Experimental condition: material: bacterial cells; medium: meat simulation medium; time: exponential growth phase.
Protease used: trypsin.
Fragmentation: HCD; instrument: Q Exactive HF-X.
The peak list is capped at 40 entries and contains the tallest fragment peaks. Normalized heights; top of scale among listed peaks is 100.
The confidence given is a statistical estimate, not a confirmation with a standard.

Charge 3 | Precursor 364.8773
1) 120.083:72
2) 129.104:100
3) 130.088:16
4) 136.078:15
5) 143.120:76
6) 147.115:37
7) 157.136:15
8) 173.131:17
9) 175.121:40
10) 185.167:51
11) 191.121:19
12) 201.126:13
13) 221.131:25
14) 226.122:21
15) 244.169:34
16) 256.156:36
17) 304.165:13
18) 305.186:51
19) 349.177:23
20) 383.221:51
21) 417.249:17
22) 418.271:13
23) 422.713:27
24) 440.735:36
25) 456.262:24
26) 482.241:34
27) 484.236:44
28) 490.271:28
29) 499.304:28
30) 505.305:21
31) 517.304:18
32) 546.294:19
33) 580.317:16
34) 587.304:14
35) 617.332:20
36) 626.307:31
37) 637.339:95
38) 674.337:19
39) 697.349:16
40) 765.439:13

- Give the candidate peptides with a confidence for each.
  LVDKGYIER
Est. probability: 0.99
Alternatives: none in contention

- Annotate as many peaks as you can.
  136.078 imm Y, 175.121 y1, 185.167 a2, 304.165 y2, 383.221 y6^2, 417.249 y3, 440.735 y7^2, 490.271 y8^2, 580.317 y4, 637.339 y5, 765.439 y6
Another precursor seems to contribute: LREGMSIGTK, charge 3, m/z 364.54; its peaks: 147.115 y1, 305.186 y3, 418.271 y4, 456.262 b4, 505.305 y5, 587.304 b5, 674.337 b6